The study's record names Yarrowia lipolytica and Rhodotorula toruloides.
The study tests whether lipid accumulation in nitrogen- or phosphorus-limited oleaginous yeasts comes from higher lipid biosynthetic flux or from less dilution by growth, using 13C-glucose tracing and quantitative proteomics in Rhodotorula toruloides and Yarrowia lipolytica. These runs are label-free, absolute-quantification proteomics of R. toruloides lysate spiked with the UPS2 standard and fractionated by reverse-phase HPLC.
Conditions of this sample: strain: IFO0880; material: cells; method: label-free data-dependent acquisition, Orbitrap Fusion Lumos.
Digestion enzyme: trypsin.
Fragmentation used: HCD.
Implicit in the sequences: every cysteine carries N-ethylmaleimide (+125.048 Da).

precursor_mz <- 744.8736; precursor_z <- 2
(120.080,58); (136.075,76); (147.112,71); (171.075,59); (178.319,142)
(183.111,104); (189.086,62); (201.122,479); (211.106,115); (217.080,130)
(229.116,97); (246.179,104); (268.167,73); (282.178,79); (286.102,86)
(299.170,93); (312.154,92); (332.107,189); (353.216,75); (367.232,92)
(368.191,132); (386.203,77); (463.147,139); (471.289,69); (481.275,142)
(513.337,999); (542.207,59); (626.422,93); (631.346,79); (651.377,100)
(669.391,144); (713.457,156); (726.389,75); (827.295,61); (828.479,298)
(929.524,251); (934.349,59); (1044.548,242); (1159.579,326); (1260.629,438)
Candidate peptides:
1. EVTDDTDSIPGLVK | secure, 99%
Modified residues: none
Calculated mass: 1487.7355 Da
Error: -1.9 ppm
Bond coverage: 10 of 13
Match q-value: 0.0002
Neutral mass: 1487.733 Da
Order not fixed by the main ion series: E1-V2, P10-L12
Marked peaks: 147.112 is y_1+; 189.086 is int(TD-CO); 201.122 is a_2+; 211.106 is b_2-H2O+; 217.080 is int(TD); 229.116 is b_2+; 246.179 is y_2+; 268.167 is int(IPG); 312.154 is b_3-H2O+; 332.107 is int(TDD); 367.232 is int(PGLV); 513.337 is y_5+; 542.207 is b_5-H2O+; 626.422 is y_6+; 713.457 is y_7+; 828.479 is y_8+; 929.524 is y_9+; 1044.548 is y_10+; 1159.579 is y_11+; 1260.629 is y_12+